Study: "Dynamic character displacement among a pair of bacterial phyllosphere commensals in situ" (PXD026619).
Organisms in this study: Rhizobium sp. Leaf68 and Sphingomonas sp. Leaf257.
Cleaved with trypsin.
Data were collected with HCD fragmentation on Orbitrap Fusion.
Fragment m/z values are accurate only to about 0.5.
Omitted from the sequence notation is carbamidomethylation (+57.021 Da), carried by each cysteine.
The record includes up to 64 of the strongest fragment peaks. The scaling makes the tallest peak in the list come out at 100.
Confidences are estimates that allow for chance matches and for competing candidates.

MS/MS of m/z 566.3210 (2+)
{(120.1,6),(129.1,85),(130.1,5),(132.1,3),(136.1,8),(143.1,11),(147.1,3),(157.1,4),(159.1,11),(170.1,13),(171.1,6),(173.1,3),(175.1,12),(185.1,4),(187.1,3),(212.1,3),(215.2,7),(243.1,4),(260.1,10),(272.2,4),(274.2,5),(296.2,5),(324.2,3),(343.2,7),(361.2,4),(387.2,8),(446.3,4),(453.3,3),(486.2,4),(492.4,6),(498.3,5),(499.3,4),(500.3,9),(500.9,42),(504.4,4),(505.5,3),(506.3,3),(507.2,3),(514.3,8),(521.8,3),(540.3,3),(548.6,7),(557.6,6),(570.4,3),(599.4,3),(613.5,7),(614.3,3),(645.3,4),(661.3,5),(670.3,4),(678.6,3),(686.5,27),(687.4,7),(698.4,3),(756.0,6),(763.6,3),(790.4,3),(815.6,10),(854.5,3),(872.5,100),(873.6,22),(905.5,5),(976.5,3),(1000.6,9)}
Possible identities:
1. MKGEWLLVR (confident, 99%)
Modified residues: none | Molecular formula: C52H86N14O12S | Calculated monoisotopic mass: 1130.6270 Da | Precursor mass error: +0.4 ppm | Explained intensity: 49% | From protein: DNA ligase (ATP) (ligD, A0ABU5LUX2) | Residues: 133-141 | Residues whose order the peaks leave open: none
Peak labels: [(157.1, "y1-H2O"), (159.1, "immonium W"), (175.1, "y1"), (243.1, "b2-NH3"), (260.1, "b2"), (274.2, "y2"), (387.2, "y3"), (446.3, "b4"), (500.3, "y4"), (500.9, "y8++"), (686.5, "y5"), (687.4, "y5 isotope"), (815.6, "y6"), (854.5, "y7-H2O"), (872.5, "y7"), (873.6, "y7 isotope"), (1000.6, "y8")]